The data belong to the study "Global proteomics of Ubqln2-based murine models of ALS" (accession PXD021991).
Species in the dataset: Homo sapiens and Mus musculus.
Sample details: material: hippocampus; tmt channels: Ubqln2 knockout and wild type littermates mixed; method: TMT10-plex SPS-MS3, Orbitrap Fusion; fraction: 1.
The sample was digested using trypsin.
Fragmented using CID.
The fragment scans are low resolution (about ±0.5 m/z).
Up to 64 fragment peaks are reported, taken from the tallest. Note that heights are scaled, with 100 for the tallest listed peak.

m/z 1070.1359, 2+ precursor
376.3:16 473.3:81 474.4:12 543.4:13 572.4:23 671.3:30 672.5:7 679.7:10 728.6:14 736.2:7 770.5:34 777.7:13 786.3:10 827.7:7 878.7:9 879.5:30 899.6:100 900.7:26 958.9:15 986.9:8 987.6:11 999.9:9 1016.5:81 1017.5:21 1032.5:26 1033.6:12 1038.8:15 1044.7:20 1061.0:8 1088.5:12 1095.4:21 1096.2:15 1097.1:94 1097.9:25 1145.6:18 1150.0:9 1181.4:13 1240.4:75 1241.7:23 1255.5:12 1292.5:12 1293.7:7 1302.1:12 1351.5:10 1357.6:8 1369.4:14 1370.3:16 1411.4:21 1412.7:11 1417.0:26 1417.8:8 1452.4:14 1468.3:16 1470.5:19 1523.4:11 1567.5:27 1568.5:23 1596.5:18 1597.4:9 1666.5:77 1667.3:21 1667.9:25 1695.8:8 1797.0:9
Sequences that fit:
  (tmt)-ITVQVEPVC(cam)GVGVVPK(tmt) [99%]
Modified residues: a TMT 6/10/11-plex tag on the N-terminus, carbamidomethylation on C9 and a TMT 6/10/11-plex tag on K16
Molecular formula: C91[13C]8H169N21[15N]2O26S
Theoretical neutral mass: 2138.2539 Da
Matched intensity: 36%
Bond coverage: 11 of 15
Protein: Phosphatidylinositol 4-phosphate 5-kinase type-1 gamma (Pip5k1c, O70161)
Species: Mus musculus
Measured neutral mass: 2138.257 Da
Peaks accounted for: 899.6: b(6); 473.3: y(2); 1240.4: y(10); 770.5: b(5); 671.3: y(4) or b(4); 900.7: b(6)+i; 572.4: y(3) or y(9)²⁺; 1095.4: b(8); 1044.7: y(8); 376.3: y(1); 728.6: y(5); 543.4: b(3); 474.4: y(2)+i; 1255.5: b(9); 1797.0: y(15); 1061.0: p-H2O²⁺; 1695.8: y(14); 827.7: y(6)